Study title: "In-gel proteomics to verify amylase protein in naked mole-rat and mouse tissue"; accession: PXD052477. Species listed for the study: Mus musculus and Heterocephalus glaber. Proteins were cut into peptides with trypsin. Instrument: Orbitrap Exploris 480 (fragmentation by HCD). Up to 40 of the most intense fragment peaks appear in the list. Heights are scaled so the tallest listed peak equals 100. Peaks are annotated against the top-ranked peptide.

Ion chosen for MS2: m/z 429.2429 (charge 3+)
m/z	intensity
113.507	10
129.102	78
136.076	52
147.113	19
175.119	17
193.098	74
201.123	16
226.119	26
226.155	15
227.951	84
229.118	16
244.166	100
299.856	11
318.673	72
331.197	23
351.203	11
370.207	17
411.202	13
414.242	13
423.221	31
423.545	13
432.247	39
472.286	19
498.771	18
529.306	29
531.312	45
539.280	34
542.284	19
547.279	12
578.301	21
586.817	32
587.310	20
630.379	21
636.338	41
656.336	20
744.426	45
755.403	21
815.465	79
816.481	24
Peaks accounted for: y1 +K (147.113); y2 +P (244.166); y3 +S (331.197); y4 +T (432.247); y5 +V (531.312); y6 +V (630.379); y7 +N (744.426); y8 +A (815.465); y9^2 +K (472.286); y10^2 +N (529.306); y11^2 +N(deam) (586.817); b2 +IN(deam) (229.118); b6 (656.336); b7 +V (755.403); y1-18 (129.102); y2-18 (226.155); y11-17^2 (578.301); a2 (201.123)
Best candidate: IN(deam)NKANVVTSPK - 0.98
Error: +2.4 ppm
Intensity explained: 51%
Backbone bonds with an ion: 11 of 11
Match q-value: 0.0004
Precursor neutral mass: 1284.707 Da
Order not shown by the fragments: none